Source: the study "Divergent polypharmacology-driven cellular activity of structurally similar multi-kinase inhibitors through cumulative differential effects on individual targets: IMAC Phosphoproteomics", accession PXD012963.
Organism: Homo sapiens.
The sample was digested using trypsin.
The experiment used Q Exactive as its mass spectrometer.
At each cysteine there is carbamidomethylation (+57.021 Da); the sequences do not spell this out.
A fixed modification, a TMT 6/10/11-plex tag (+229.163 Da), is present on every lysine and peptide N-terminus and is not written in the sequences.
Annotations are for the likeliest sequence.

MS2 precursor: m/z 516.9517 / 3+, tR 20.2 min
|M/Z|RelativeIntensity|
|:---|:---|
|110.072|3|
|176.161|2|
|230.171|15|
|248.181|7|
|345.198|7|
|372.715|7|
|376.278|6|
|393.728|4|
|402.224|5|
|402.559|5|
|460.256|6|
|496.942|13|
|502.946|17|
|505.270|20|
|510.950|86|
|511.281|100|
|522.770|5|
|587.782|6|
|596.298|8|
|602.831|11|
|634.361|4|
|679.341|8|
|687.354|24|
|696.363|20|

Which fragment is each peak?
230.17: cleaved tag
345.20: b1
376.28: y1
393.73: b4++
402.22: y7+++
402.56: y7+++ iso1
460.26: y5++
510.95: precursor-H2O+++
511.28: precursor-NH3+++
522.77: b6++
602.83: y7++
634.36: y3

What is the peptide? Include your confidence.
DREREEEK
Confidence in the match: near certain, 99%